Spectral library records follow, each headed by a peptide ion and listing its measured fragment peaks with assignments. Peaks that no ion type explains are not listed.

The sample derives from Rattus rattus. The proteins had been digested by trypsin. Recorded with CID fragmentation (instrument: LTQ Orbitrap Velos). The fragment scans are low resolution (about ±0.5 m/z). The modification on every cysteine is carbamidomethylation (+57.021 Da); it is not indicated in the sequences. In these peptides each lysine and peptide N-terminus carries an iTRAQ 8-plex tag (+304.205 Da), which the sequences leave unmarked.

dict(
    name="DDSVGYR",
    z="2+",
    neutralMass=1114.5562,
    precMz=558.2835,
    mzs=[175.18, 420.39, 421.39, 535.27, 536.25, 581.27, 582.28, 604.24, 622.24, 693.28, 696.22, 697.20, 703.24, 721.24, 778.20, 779.19],
    intensities=[0.06, 0.56, 0.08, 0.62, 0.06, 1.00, 0.28, 0.05, 0.09, 0.06, 0.54, 0.17, 0.08, 0.08, 0.15, 0.05],
    assignment=["y1", "b1", "b1 isotope", "b2", "b2 isotope", "y5", "y5 isotope", "b3-18", "b3", "a4", "y6", "y6 isotope", "b4-18", "b4", "b5", "b5 isotope"]
)
Confidence: 99%

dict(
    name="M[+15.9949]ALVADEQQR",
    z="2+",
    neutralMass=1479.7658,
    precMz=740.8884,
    mzs=[431.31, 452.38, 523.25, 560.30, 561.31, 636.39, 675.32, 746.42, 806.52, 845.44, 846.48, 921.55, 922.61, 958.62, 959.61, 1029.61, 1030.65, 1050.67],
    intensities=[0.16, 0.27, 0.10, 1.00, 0.19, 0.23, 0.20, 0.26, 0.08, 0.41, 0.17, 0.47, 0.14, 0.32, 0.21, 0.56, 0.37, 0.10],
    assignment=["y3", "b1", "b2", "y4", "y4 isotope", "b3", "y5", "y6", "b5", "y7", "y7 isotope", "b6", "b6 isotope", "y8", "y8 isotope", "y9", "y9 isotope", "b7"]
)
Confidence: 99%

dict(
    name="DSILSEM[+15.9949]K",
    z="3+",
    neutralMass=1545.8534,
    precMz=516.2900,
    mzs=[299.87, 364.34, 367.38, 401.82, 407.94, 410.69, 420.36, 451.43, 452.44, 455.46, 464.46, 466.33, 539.90, 598.42, 599.42, 602.40, 603.46, 620.43, 709.43, 727.48, 728.54, 733.55, 734.53, 796.49, 802.57, 814.54, 815.60, 820.57, 821.52, 949.61, 950.76],
    intensities=[0.28, 0.17, 0.22, 0.10, 0.66, 0.11, 0.09, 0.84, 0.17, 0.26, 0.33, 0.23, 0.43, 0.86, 0.18, 0.14, 0.04, 1.00, 0.04, 0.16, 0.04, 0.94, 0.27, 0.06, 0.11, 0.29, 0.06, 0.16, 0.05, 0.10, 0.05],
    assignment=["y2^2", "y3^2", "b4^2", "b5-18^2", "y4^2", "b5^2", "b1", "y1", "y1 isotope", "y5-18^2", "y5^2", "b6-18^2", "b7-18^2", "y2", "y2 isotope", "b3-18", "b3-18 isotope", "b3", "y3-18", "y3", "y3 isotope", "b4", "b4 isotope", "y4-18", "b5-18", "y4", "y4 isotope", "b5", "b5 isotope", "b6", "b6 isotope"]
)
Confidence: 99%